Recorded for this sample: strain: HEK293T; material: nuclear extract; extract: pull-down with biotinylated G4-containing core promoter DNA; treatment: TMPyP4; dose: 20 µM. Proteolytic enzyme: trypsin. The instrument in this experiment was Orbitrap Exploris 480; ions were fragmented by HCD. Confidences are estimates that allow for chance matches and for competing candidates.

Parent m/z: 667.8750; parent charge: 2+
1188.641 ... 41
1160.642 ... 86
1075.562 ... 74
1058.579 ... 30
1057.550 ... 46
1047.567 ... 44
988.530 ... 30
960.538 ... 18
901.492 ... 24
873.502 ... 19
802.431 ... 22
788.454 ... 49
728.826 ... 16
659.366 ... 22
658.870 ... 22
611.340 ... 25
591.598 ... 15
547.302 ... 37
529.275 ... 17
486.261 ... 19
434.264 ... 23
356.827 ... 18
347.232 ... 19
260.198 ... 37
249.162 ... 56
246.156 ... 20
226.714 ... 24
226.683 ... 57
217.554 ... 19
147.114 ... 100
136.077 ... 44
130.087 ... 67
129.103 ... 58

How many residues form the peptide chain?
It contains 12 residues.

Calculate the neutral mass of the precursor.
The m/z less the proton mass (1.00728), all multiplied by 2, is 1333.735 Da.

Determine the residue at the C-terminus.
That is lysine (K).

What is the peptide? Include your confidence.
LYNRPGTVSSLK
Confidence: high
Other possibilities: none

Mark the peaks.
y(1)-18 129.103, y(1)-17 130.087, immonium Y 136.077, y(1) 147.114, a(2) 249.162, y(2) 260.198, y(3) 347.232, y(4) 434.264, b(9)-17(2+) 486.261, b(10)-18(2+) 529.275, b(4) 547.302, y(11)(2+) 611.340, parent-18(2+) 658.870, parent-17(2+) 659.366, y(8) 788.454, b(7) 802.431, a(8) 873.502, b(8) 901.492, a(9) 960.538, b(9) 988.530, a(10) 1047.567, b(10)-18 1057.550, b(10) 1075.562, a(11) 1160.642, b(11) 1188.641